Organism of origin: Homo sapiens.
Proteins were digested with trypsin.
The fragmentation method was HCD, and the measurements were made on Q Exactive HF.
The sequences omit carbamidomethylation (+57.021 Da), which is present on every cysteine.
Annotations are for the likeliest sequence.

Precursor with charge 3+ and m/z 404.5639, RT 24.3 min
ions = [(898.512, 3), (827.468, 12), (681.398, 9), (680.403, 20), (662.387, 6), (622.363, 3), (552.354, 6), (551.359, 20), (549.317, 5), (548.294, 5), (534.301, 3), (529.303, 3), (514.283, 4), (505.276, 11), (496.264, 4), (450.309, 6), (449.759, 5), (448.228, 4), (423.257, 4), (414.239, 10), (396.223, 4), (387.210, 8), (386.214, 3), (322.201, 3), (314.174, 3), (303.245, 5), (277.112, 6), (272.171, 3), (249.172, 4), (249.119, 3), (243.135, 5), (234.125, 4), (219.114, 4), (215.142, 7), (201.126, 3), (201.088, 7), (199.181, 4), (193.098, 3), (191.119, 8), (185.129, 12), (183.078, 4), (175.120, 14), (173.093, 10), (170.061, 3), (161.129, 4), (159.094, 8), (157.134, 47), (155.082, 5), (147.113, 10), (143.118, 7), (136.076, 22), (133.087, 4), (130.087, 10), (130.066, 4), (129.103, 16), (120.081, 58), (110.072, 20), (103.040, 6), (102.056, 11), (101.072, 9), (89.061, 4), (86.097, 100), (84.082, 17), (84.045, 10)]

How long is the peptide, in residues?
Residue count: 10.

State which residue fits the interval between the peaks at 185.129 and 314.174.
Gap: 129.045 | Match: glutamate (E) | Residue mass: 129.043

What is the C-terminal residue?
Lysine [K].

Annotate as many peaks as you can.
{"y_1": 147.113, "y_2": 303.245, "y_3": 450.309, "y_4": 551.359, "y_5": 680.403, "y_6": 827.468, "y_6++": 414.239, "y_7": 898.512, "y_7++": 449.759, "y_8++": 514.283, "b_2": 185.129, "b_3": 314.174, "y_1-H2O": 129.103, "y_1-NH3": 130.087, "y_5-H2O": 662.387, "y_8-H2O++": 505.276, "a_2": 157.134, "internal EA-CO": 173.093, "internal EA-H2O": 183.078, "internal AF-CO": 191.119, "internal EA": 201.088, "internal LE-CO": 215.142, "internal AF": 219.114, "internal LE": 243.135, "immonium E-H2O": 84.045, "immonium K-NH3": 84.082, "immonium L/I": 86.097, "immonium E": 102.056, "immonium F": 120.081}

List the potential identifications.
{"ALEAFETFK[Dimethyl]K": 0.90}

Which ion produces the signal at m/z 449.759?
m/z 449.759 is assigned as y_7++, that is, the last 7 residues (AFETFKK), charge 2+.

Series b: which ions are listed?
b2 and b3.

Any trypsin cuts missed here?
The peptide contains none.

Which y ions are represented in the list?
y1, y2, y3, y4, y5, y6, y7 and y8.